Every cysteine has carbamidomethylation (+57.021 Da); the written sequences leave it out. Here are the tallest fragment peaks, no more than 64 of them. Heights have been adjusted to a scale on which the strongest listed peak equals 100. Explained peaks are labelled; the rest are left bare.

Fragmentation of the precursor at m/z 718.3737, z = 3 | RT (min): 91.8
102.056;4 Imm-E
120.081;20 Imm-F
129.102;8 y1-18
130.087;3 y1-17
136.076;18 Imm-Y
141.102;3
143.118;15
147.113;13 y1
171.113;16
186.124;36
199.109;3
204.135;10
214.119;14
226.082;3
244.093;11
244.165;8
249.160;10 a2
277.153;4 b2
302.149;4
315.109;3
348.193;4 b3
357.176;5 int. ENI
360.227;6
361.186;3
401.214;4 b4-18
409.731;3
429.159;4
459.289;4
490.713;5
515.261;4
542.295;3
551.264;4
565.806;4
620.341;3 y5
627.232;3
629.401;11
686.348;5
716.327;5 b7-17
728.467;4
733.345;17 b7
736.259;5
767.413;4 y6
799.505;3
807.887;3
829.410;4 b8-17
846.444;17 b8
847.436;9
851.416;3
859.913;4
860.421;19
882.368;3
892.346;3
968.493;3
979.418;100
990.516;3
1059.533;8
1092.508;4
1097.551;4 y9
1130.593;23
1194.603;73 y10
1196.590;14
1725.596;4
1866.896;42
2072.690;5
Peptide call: IYAAAENILPGCLFNM(+15.99)IVK, confident, 99%
Explained intensity: 33% | Observed mass: 2152.099 Da | Stretches of unproven order: I1-Y2, A4-N7, G11-L13, N15-V18
Another precursor seems to contribute: NVFTALGLNELPTDDCFPK, 3+, precursor 717.69. Ions: b2 214.119, y2 244.165, b3 361.186, y4 551.264, y7 882.368, y8 979.418, y9 1092.508

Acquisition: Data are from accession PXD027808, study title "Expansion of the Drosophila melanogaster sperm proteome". This sample is of Drosophila melanogaster origin. Conditions of this sample: strain: w1118; material: sperm from seminal vesicles; time: 7 days old; medium: cornmeal medium. The peptides result from digestion with trypsin. Acquired on Q Exactive.